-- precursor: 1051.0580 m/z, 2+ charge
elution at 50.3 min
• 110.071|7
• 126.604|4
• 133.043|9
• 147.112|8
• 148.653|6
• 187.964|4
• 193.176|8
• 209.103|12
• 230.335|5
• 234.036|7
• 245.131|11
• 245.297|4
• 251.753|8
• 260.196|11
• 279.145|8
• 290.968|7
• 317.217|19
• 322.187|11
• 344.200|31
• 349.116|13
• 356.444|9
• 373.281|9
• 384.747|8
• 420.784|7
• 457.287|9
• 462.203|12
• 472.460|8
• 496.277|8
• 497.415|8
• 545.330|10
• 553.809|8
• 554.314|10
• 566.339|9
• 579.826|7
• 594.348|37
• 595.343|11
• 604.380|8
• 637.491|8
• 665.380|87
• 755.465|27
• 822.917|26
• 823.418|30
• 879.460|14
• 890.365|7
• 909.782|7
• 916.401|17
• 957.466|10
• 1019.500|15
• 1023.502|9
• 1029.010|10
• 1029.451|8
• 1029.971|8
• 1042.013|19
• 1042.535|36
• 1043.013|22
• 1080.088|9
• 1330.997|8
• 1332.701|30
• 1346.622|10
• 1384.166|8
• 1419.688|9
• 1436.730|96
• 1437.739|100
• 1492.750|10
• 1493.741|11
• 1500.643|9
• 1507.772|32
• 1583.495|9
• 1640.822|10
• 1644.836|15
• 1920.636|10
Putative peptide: LMVIHAPEEYYPILDGLK (confidence 0.99)
Calculated mass: 2100.0965 Da; Mass error: +2.3 ppm; Backbone bonds with an ion: 10 of 17; Neutral mass: 2100.101 Da
Interpreted peaks:
| m/z | ion |
|---|---|
| 110.071 | Imm-H |
| 147.112 | y1 |
| 209.103 | int(HA) |
| 245.131 | b2 |
| 260.196 | y2 |
| 317.217 | y3 |
| 322.187 | int(IHA) |
| 344.200 | b3 |
| 457.287 | b4 |
| 496.277 | int(PILDG) |
| 545.330 | y5 |
| 594.348 | b5 |
| 665.380 | b6 |
| 755.465 | y7 |
| 822.917 | y14++ |
| 823.418 | y14++ iso1 |
| 879.460 | y15++ |
| 1042.535 | prec-NH3++ |
| 1346.622 | b11 |
| 1419.688 | y12-NH3 |
| 1436.730 | y12 |
| 1437.739 | y12 iso1 |
| 1507.772 | y13 |
| 1644.836 | y14 |

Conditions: Sample details: run type: standard. Note that fragmentation was by HCD. Material: synthetic peptides.